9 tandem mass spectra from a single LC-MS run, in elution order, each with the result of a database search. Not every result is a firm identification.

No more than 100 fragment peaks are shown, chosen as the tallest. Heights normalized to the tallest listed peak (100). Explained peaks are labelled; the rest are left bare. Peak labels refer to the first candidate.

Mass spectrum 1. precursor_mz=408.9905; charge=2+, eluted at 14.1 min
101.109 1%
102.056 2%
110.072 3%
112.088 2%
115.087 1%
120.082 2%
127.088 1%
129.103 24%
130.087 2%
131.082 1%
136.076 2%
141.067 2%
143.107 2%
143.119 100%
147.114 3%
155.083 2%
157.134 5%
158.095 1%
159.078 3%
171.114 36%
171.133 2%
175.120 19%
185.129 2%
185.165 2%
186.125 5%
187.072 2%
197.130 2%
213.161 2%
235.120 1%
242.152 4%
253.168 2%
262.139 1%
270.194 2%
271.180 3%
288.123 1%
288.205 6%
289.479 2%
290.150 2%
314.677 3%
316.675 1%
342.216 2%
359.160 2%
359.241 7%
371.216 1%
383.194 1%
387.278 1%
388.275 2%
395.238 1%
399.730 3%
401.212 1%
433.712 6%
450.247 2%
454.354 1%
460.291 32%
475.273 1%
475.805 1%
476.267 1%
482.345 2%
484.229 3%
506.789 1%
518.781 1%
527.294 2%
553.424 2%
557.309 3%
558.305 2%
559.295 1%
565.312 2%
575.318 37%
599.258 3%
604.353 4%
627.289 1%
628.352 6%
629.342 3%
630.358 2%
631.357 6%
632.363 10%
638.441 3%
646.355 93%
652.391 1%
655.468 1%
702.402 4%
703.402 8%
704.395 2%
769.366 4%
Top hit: no reliable match
Observed mass: 815.966 Da
Several fragments fit a peptide of similar m/z: GLADTALR, charge 2, m/z 408.73; its peaks: b(2) (171.114), y(1) (175.120), b(3) (242.152), y(2) (288.205), y(3) (359.241), y(4) (460.291), y(5) (575.318), y(6) (646.355)

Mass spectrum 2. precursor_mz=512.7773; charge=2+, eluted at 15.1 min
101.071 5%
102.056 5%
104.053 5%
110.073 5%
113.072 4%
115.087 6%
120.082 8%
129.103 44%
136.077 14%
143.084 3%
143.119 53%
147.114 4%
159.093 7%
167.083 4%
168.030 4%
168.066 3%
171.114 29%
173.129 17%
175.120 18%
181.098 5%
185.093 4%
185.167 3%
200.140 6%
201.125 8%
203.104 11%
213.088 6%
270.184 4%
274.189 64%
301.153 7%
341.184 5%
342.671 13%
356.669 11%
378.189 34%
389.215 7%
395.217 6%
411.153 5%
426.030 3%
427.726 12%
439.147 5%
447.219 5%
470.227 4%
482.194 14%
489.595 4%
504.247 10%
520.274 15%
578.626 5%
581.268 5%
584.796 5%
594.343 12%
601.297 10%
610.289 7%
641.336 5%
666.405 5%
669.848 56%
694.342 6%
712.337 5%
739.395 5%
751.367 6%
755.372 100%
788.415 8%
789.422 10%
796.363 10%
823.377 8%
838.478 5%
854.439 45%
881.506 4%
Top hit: unidentified
Observed mass: 1023.540 Da

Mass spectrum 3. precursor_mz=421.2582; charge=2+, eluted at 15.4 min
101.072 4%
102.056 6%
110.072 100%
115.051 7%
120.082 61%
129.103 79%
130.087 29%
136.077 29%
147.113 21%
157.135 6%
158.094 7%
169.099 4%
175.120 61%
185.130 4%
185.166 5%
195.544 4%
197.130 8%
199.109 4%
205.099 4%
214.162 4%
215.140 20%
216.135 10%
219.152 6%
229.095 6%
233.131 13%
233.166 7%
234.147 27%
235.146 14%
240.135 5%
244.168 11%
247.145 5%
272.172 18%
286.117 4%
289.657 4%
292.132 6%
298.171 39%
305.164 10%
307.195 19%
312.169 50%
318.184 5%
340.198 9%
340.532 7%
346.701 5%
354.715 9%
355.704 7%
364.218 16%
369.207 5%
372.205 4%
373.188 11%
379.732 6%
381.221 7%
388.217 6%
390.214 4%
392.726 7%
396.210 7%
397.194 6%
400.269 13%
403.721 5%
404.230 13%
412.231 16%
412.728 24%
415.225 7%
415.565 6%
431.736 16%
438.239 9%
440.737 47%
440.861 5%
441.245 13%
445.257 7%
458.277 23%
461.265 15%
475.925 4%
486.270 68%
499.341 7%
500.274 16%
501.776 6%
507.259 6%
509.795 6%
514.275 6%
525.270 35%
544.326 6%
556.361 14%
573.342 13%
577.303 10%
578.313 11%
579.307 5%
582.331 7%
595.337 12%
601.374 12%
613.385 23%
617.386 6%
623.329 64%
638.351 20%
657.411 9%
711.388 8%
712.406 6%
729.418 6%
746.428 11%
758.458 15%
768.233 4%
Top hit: unassigned
Observed mass: 840.502 Da

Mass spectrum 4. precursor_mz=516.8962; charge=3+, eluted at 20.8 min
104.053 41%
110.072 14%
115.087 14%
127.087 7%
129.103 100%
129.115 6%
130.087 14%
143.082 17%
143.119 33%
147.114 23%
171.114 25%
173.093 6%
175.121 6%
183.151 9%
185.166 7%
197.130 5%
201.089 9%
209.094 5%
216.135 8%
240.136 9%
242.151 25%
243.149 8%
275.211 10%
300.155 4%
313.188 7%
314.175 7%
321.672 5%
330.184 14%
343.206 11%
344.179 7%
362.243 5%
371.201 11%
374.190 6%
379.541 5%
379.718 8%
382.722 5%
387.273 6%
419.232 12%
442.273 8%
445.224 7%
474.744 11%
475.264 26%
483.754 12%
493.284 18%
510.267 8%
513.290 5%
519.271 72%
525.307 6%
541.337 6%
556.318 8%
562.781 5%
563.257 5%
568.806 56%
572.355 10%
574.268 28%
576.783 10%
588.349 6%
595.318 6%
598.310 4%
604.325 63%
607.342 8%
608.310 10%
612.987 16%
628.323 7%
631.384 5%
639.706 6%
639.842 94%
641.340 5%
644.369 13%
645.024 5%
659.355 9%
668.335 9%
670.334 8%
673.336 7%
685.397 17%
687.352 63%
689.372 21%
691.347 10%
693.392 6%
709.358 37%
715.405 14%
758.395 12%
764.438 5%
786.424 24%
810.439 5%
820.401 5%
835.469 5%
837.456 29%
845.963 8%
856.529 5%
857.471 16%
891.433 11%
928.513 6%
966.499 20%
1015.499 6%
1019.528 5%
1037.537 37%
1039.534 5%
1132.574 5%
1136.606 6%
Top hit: no confident match
Observed mass: 1547.667 Da
Several fragments fit a peptide of similar m/z: MNKAELVAAVAEKTDMSKK, charge 4, m/z 516.78; its peaks: y(1) (147.114), b(4) (445.224), y(4) (493.284), b(5) (574.268), y(5) (608.310), b(6) (687.352), y(6) (709.358), y(8) (966.499)

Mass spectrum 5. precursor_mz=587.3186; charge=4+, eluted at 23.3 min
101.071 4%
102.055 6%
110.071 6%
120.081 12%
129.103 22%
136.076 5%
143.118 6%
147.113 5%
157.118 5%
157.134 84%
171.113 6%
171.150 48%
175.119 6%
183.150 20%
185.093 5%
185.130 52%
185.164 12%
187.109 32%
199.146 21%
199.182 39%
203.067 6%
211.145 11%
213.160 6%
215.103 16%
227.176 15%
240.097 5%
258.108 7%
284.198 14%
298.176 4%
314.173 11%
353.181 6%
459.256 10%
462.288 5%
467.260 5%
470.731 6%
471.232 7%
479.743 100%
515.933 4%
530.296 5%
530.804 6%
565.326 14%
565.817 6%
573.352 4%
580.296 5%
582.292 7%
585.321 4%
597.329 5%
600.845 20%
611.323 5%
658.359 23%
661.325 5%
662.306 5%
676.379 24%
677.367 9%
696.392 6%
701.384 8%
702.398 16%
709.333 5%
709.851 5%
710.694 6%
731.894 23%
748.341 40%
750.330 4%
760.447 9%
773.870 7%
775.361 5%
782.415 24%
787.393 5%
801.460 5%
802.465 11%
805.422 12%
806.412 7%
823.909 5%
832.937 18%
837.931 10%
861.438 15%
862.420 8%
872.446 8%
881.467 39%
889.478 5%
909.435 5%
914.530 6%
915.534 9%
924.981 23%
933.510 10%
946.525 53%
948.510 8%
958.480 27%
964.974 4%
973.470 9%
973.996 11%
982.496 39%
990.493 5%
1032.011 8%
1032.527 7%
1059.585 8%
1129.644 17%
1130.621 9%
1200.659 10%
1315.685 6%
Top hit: no confident match
Observed mass: 2345.245 Da

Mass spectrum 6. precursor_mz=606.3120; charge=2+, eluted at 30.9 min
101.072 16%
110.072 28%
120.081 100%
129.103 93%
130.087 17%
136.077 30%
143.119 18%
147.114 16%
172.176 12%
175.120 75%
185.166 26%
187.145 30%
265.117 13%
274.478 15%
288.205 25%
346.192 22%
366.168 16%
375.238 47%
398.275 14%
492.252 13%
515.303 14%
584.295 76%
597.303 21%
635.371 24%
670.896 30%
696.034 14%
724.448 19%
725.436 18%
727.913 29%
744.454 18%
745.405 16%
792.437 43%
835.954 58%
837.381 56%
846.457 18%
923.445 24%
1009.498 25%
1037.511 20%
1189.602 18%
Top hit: no reliable match
Observed mass: 1210.609 Da

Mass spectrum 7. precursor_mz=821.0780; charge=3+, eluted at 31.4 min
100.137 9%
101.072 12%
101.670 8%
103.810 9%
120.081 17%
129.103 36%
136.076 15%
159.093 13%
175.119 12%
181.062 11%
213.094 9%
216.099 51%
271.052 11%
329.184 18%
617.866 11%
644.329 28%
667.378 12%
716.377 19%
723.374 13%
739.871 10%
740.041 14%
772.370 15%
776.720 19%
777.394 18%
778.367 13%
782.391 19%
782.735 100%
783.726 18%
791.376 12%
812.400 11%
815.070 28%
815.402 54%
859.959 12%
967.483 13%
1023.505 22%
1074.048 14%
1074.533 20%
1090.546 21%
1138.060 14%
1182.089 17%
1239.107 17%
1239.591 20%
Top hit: not identified
Observed mass: 2460.212 Da

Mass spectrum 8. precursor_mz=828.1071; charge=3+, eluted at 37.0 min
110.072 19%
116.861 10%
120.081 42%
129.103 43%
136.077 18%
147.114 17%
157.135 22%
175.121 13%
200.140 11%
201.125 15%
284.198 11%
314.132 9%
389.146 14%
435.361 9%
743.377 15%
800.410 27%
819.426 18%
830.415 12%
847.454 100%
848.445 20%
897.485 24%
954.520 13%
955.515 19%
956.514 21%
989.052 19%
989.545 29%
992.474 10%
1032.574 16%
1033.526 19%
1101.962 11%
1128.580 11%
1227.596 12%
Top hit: no reliable match
Observed mass: 2481.299 Da

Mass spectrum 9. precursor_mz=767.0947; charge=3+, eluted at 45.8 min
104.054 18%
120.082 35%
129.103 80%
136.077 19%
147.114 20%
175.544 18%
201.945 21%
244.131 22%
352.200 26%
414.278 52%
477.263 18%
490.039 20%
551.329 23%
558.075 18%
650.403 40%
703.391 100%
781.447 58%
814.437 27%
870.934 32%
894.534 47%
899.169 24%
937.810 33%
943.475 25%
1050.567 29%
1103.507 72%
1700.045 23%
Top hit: not identified
Observed mass: 2298.262 Da

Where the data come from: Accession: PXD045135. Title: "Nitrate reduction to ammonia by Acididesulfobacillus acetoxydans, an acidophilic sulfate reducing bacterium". Organism(s): Acididesulfobacillus acetoxydans. Sample details: strain: DSM 29876; material: cells; medium: anoxic basal medium with glycerol and yeast extract; time: mid-exponential phase; treatment: nitrate as electron acceptor (20 mM nitrate). Protein cleavage by trypsin. Instrument: Orbitrap Exploris 480; fragmentation: HCD.